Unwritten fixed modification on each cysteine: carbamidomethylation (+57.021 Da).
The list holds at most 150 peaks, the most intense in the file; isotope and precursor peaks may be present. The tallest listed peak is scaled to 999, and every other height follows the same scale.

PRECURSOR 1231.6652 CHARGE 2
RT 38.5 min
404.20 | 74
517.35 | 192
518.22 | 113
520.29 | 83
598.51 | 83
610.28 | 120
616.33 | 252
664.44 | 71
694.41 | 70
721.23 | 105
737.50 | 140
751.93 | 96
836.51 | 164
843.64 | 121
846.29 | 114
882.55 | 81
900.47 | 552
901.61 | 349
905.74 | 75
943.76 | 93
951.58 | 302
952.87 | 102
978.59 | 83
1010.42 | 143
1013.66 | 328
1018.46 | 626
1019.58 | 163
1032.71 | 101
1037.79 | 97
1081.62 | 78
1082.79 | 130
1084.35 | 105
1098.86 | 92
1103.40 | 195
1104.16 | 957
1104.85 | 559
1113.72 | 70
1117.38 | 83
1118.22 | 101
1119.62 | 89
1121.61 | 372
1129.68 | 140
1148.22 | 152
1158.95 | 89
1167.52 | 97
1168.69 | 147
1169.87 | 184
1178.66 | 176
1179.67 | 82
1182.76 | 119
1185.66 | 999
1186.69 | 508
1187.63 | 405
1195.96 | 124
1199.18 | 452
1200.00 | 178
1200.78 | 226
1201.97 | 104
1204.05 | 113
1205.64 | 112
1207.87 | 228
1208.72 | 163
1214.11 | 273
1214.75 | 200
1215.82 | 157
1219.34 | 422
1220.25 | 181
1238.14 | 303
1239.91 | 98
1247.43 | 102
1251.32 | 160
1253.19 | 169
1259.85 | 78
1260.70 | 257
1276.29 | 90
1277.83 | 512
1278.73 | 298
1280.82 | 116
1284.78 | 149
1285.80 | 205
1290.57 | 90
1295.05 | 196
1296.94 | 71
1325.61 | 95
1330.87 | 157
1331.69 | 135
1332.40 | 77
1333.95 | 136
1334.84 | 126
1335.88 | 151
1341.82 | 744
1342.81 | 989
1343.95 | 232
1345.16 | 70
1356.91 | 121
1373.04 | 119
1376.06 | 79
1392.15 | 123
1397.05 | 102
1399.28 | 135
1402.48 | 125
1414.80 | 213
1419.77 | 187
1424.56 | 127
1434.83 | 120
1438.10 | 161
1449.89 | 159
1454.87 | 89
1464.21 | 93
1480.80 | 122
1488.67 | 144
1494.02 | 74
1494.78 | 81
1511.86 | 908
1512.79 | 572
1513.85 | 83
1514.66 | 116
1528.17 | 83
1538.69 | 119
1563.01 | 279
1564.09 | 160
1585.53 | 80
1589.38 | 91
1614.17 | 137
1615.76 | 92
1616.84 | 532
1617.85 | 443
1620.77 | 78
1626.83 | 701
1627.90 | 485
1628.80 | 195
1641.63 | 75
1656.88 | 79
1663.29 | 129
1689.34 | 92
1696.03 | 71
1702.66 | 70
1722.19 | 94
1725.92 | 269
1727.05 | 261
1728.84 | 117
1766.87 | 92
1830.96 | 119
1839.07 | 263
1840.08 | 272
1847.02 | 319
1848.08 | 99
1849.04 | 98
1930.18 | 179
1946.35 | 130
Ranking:
1) VQAEPVLVDGLGVGDIGNIVLNDR | 99%
Molecular formula: C107H180N30O36
Precursor error: -0.7 ppm
Intensity explained: 41%
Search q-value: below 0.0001
Stretches of unproven order: V1-Q2, P5-V6, G14-D15, N18-I19, N22-R24
Marked peaks: 404.20 [y3] | 517.35 [y4] | 616.33 [y5] | 737.50 [b7] | 836.51 [b8] | 843.64 [y7] | 882.55 [y8-H2O] | 900.47 [y8] | 901.61 [y8 iso1] | 951.58 [b9] | 1013.66 [y9] | 1018.46 [y20++] | 1082.79 [y21++] | 1118.22 [y22++] | 1121.61 [b11] | 1178.66 [b12] | 1179.67 [b12 iso1] | 1185.66 [y11] | 1186.69 [y11 iso1] | 1259.85 [b13-H2O] | 1260.70 [b13-NH3] | 1277.83 [b13] | 1278.73 [b13 iso1] | 1284.78 [y12] | 1341.82 [y13] | 1449.89 [b15] | 1454.87 [y14] | 1494.02 [y15-H2O] | 1494.78 [y15-NH3] | 1511.86 [y15] | 1512.79 [y15 iso1] | 1626.83 [y16] | 1627.90 [y16 iso1] | 1725.92 [y17] | 1727.05 [y17 iso1] | 1839.07 [y18] | 1840.08 [y18 iso1] | 1847.02 [b19] | 1848.08 [b19 iso1]

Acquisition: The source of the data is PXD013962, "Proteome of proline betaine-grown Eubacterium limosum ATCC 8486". Sample: Eubacterium limosum. Recorded for this sample: strain: ATCC 8486; material: cells; medium: defined medium with 50 mM proline betaine; treatment: growth substrate proline betaine. Digestion: trypsin. What were the spectra measured on? Orbitrap Fusion. Expect fragment mass errors of up to 0.5 m/z.